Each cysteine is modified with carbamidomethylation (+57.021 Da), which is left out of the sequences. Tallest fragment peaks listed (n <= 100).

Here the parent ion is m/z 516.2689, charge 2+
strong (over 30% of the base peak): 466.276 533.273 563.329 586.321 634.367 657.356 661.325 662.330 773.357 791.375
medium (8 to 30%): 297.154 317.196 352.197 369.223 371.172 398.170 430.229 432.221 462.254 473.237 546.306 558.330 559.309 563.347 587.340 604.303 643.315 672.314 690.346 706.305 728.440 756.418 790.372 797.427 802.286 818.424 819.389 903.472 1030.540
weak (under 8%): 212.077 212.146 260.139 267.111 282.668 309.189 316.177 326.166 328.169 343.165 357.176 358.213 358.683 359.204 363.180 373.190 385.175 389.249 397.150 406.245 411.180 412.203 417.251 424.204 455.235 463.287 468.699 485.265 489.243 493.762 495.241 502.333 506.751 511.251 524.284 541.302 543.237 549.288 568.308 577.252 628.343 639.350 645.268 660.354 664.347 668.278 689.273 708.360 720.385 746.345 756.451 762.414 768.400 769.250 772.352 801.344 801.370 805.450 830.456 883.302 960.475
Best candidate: AYYAPPPPR
Estimated probability: 0.99
PTMs: none
Calculated monoisotopic mass: 1030.5236 Da
Bonds covered: 5 of 8
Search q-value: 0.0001
Protein's organism: Schizosaccharomyces pombe
Observed mass: 1030.523 Da
Residues whose order the peaks leave open: A1-Y2, P7-R9
Assignments: [(369.223, "y3"), (466.276, "y4"), (563.329, "y5"), (634.367, "y6"), (797.427, "y7"), (398.170, "b3"), (352.197, "y3-NH3"), (546.306, "y5-NH3")]

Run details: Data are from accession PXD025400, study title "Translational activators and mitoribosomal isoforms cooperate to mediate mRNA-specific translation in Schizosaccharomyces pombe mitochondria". Organism: Schizosaccharomyces pombe 927. The study identifies translational activators (Cbp7, Cbp8) and partners controlling Cytb and Cox1 synthesis in fission yeast mitochondria. cMyc-tagged Cbp7, Mrh5 and Ppr4 were immunoprecipitated from mitochondrial extracts, with an untagged wild type as control, and co-purifying proteins were identified by LC-MS/MS. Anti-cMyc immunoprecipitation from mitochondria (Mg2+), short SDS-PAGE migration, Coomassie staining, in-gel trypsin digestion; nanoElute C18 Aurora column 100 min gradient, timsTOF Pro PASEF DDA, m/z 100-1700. The protease here was trypsin. Spectra were acquired on timsTOF Pro.